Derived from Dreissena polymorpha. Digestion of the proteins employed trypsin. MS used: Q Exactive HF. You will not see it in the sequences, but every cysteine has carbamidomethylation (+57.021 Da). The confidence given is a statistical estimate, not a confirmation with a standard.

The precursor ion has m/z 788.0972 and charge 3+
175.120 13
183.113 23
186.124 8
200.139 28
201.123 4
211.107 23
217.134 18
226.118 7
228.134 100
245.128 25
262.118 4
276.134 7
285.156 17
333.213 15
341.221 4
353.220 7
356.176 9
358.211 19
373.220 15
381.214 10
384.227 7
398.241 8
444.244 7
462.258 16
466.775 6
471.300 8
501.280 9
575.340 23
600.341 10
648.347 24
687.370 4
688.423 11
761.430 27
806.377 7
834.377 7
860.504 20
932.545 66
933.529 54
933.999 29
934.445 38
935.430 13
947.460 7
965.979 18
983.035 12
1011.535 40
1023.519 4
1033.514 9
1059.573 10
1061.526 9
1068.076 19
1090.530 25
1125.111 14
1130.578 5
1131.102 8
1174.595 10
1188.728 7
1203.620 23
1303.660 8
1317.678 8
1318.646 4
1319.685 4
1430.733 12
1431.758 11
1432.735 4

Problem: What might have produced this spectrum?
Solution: INLGVGAYRDDAGKPFILESVK - 99%

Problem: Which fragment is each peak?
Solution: [(228.134, "b2+"), (932.545, "y8+"), (1011.535, "y19++"), (200.139, "a2+"), (245.128, "int(PF)"), (211.107, "b2-NH3+"), (575.340, "y5+"), (1068.076, "y20++"), (358.211, "int(PFI)"), (217.134, "int(PF-CO)"), (285.156, "int(NLG)"), (462.258, "y4+"), (333.213, "y3+"), (1125.111, "y21++"), (1430.733, "b14+"), (983.035, "y18++"), (688.423, "y6+"), (381.214, "b4-NH3+"), (1059.573, "b10+"), (1174.595, "b11+"), (600.341, "int(PFILE)"), (186.124, "int(GK)"), (471.300, "int(PFIL)"), (398.241, "b4+"), (444.244, "y4-H2O+"), (384.227, "int(NLGV)"), (466.775, "y8++"), (687.370, "int(PFILES)"), (341.221, "b3+")]

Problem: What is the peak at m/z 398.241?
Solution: The ion observed at m/z 398.241 is b4+. It represents the first 4 residues (INLG), charge 1+.

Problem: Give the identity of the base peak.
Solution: m/z 228.134 represents b2+, namely the first 2 residues (IN), charge 1+.